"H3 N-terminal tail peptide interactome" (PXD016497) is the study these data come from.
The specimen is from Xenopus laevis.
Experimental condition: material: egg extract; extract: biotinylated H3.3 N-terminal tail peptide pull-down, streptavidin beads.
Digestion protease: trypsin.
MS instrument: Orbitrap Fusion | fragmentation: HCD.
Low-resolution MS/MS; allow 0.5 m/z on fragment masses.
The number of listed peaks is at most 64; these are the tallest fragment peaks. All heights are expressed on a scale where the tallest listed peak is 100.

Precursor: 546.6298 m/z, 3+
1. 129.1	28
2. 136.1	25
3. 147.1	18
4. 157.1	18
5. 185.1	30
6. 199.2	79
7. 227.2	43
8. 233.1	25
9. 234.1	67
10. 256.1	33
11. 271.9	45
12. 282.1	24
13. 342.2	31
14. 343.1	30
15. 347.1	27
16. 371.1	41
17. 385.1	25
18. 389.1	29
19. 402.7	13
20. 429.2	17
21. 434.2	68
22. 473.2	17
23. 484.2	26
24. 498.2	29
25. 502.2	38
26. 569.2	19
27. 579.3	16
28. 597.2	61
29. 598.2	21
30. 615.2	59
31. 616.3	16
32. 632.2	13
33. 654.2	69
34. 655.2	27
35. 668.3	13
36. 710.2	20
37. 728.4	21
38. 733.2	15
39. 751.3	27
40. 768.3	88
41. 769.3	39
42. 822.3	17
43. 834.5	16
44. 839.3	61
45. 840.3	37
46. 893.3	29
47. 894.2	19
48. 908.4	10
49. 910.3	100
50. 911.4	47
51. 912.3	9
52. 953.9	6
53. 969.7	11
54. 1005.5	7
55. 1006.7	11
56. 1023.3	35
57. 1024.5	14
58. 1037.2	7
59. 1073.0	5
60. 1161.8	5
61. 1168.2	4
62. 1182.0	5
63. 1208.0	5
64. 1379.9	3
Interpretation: LLDSSVIAANGYSLSK
Match probability: 99%
Formula: C72H120N18O25
Calculated mass: 1636.8672 Da
Error: +0.2 ppm
Backbone bonds with an ion: 13 of 15
Precursor neutral mass: 1636.868 Da
Stretches of unproven order: S5-V6
Matched peaks: y1-H2O 129.1; immonium Y 136.1; y1 147.1; a2 199.2; b2 227.2; y2 234.1; b3 342.2; y3 347.1; y7(2+) 385.1; b4 429.2; y4 434.2; b10-H2O(2+) or b10-NH3(2+) 484.2; b5-H2O 498.2; y5-H2O 579.3; y5 597.2; y5 iso1 598.2; b6 615.2; b6 iso1 616.3; y6 654.2; y6 iso1 655.2; b7 728.4; y7-NH3 751.3; y7 768.3; y7 iso1 769.3; y8-NH3 822.3; y8 839.3; y8 iso1 840.3; y9-NH3 893.3; y9-NH3 iso1 894.2; y9 910.3; y9 iso1 911.4; y10-H2O 1005.5; y10 1023.3; y10 iso1 1024.5